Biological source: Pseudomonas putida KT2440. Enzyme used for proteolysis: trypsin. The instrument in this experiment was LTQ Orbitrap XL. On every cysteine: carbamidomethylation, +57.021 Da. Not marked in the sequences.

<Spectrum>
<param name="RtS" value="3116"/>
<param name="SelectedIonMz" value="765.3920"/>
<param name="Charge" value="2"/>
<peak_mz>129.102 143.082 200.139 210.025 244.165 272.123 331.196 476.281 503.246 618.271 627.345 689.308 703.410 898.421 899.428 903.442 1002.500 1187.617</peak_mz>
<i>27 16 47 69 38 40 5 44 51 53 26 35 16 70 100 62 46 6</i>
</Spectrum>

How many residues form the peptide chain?
Length: 16 residues.

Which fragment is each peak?
244.17 y2; 331.20 y3; 503.25 y5; 618.27 y6; 689.31 y7; 903.44 y9; 1002.50 y10; 1187.62 y12; 143.08 b2; 272.12 b3; 627.35 b7; 129.10 y1-H2O

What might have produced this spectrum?
AAEAGKVTLAN[+0.9840]GDSPK (99%)

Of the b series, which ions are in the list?
b2, b3 and b7.

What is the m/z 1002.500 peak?
Peak at m/z 1002.500, assigned y10: the last 10 residues (VTLANGDSPK), charge 1+.

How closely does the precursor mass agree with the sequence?
Against the calculated m/z of 765.3939, the error is -2.5 ppm.